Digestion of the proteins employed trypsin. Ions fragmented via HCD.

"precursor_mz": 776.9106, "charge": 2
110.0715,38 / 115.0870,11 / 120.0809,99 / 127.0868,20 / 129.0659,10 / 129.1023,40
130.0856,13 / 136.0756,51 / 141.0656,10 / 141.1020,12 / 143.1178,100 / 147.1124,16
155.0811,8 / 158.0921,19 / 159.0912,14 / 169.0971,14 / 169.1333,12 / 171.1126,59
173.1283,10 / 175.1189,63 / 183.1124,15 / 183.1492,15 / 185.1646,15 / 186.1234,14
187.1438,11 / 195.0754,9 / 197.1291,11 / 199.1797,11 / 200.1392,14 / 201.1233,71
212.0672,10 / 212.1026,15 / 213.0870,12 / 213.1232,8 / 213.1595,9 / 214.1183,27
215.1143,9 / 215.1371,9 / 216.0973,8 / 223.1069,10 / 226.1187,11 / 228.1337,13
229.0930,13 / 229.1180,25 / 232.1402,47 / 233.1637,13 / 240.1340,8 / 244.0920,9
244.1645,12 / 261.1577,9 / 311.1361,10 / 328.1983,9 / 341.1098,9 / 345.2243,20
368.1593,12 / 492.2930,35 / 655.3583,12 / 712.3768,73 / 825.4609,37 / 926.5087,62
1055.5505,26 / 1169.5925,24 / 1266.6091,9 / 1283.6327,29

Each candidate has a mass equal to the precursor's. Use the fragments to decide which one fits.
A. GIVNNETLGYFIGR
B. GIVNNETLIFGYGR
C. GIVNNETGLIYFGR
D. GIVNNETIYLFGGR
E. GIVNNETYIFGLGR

The answer is A, GIVNNETLGYFIGR. b and y ions that find a matching peak: 12 for A, 9 for B, 9 for C, 9 for D and 9 for E.

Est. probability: 99%
Matched peaks: 120.0809 (immonium F) | 136.0756 (immonium Y) | 143.1178 (a2) | 158.0921 (y1-NH3) | 171.1126 (b2) | 175.1189 (y1) | 185.1646 (int. IV-CO) | 186.1234 (int. VN-CO) | 187.1438 (int. TL-CO) | 197.1291 (int. TL-H2O) | 213.1595 (int. IV) | 214.1183 (int. VN) | 215.1143 (y2-NH3) | 215.1371 (int. TL) | 216.0973 (int. NE-CO) | 229.0930 (int. NN) | 232.1402 (y2) | 233.1637 (int. FI-CO) | 244.0920 (int. NE) | 261.1577 (int. FI) | 311.1361 (int. YF) | 328.1983 (y3-NH3) | 345.2243 (y3) | 368.1593 (int. GYF) | 492.2930 (y4) | 655.3583 (y5) | 712.3768 (y6) | 825.4609 (y7) | 926.5087 (y8) | 1055.5505 (y9) | 1169.5925 (y10) | 1266.6091 (y11-NH3) | 1283.6327 (y11)